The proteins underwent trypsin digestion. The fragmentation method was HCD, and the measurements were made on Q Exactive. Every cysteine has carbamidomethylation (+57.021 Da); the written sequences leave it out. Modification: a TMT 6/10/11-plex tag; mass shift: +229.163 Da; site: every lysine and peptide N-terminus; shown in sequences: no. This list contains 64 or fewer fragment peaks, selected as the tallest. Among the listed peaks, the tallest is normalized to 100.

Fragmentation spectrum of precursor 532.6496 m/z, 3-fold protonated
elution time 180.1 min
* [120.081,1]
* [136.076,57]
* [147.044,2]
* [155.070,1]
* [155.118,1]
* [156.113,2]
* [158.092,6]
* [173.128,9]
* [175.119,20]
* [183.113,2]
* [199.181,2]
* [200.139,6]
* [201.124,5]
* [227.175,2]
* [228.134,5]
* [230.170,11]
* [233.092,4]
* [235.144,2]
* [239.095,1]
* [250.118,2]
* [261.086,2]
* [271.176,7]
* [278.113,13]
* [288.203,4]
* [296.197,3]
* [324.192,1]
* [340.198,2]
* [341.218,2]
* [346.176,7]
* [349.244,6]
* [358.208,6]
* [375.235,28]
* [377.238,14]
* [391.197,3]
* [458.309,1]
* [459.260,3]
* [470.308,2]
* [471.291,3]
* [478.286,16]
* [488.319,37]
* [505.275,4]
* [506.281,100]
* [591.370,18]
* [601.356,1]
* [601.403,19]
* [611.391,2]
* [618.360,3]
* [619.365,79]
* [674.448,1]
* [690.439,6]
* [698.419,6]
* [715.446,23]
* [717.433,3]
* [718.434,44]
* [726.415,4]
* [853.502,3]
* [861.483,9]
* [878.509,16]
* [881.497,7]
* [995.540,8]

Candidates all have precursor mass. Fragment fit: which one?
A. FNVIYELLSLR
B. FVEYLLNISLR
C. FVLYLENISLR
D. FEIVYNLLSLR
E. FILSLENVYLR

Choice D (FEIVYNLLSLR). Matched fragment ions of the b and y series: 7 for A, 7 for B, 5 for C, 13 for D and 4 for E.

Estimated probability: 99%
Peaks accounted for:
mz,ion
120.081,imm(F)
136.076,imm(Y)
158.092,y1-NH3
173.128,LS-CO internal
175.119,y1
183.113,LS-H2O internal
199.181,LL-CO internal
200.139,NL-CO internal
201.124,LS internal
227.175,LL internal
228.134,NL internal
230.170,tag ion
250.118,YN-CO internal
271.176,y2-NH3
278.113,YN internal
288.203,y2
341.218,NLL internal
349.244,a1
358.208,y3-NH3
375.235,y3
377.238,b1
391.197,YNL internal
470.308,y4-H2O
471.291,y4-NH3
478.286,a2
488.319,y4
506.281,b2
591.370,a3
601.356,b3-H2O
601.403,y5
619.365,b3
690.439,a4
698.419,y6-NH3
715.446,y6
718.434,b4
853.502,a5
861.483,y7-NH3
878.509,y7
881.497,b5
995.540,b6